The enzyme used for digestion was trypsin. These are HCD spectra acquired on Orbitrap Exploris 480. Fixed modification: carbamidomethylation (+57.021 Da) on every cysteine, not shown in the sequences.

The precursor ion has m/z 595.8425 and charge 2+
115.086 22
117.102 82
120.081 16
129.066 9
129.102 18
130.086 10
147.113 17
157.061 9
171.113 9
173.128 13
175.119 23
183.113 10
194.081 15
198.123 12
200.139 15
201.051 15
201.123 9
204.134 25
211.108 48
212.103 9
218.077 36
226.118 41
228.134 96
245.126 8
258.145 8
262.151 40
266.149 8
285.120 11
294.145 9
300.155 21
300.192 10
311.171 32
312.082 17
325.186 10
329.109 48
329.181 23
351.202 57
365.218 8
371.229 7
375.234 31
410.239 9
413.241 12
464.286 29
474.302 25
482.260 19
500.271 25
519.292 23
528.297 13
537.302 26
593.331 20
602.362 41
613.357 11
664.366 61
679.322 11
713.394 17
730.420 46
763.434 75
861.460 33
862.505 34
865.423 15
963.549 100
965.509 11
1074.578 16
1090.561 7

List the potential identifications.
VQTVVAEIFGK [very high]

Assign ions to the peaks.
120.081 -> immonium F, 129.102 -> y1-H2O, 130.086 -> y1-NH3, 147.113 -> y1, 171.113 -> int(VA), 173.128 -> int(TV-CO), 183.113 -> int(TV-H2O), 200.139 -> a2, 201.123 -> int(TV), 204.134 -> y2, 211.108 -> b2-NH3, 228.134 -> b2, 300.155 -> int(VAE), 300.192 -> int(TVV), 311.171 -> b3-H2O, 329.181 -> b3, 351.202 -> y3, 371.229 -> int(TVVA), 410.239 -> b4-H2O, 413.241 -> int(VAEI), 464.286 -> y4, 537.302 -> y10-H2O²⁺, 593.331 -> y5, 664.366 -> y6, 763.434 -> y7, 862.505 -> y8, 963.549 -> y9, 1074.578 -> y10-NH3